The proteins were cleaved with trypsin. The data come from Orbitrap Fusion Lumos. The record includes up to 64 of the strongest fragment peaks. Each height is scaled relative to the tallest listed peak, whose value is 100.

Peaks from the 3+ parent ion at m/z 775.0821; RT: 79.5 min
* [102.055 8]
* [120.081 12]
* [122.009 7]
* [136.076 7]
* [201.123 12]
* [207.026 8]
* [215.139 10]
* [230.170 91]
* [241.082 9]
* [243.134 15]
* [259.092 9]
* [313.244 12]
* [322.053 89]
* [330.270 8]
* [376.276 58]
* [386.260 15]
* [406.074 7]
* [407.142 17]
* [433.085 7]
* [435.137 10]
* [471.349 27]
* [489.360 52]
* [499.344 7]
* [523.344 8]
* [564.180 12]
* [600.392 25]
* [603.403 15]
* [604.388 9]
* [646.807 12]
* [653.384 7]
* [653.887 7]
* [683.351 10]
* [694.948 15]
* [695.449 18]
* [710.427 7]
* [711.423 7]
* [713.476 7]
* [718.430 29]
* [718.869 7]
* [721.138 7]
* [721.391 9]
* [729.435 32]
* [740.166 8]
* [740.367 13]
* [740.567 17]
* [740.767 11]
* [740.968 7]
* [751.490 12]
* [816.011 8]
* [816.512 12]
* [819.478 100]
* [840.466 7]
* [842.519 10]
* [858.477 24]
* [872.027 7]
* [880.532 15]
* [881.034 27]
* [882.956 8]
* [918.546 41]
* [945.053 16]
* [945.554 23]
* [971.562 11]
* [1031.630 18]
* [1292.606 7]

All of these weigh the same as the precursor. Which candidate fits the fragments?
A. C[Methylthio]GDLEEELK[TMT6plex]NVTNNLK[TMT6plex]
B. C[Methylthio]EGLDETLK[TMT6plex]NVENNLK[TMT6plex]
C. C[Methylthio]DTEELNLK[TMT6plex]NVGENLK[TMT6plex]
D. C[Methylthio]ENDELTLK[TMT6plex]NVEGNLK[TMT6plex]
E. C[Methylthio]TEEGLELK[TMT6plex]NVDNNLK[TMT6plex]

Which one? A, C[Methylthio]GDLEEELK[TMT6plex]NVTNNLK[TMT6plex].

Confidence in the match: 0.90
Explained peaks: [(230.170, "whole tag"), (322.053, "b3"), (376.276, "y1"), (489.360, "y2"), (729.435, "internal EELK[TMT6plex]"), (471.349, "y2-H2O"), (600.392, "internal ELK[TMT6plex]"), (407.142, "a4"), (603.403, "y3"), (564.180, "b5"), (646.807, "b9²⁺"), (435.137, "b4"), (102.055, "immonium E"), (207.026, "b2"), (122.009, "a1"), (1292.606, "b9")]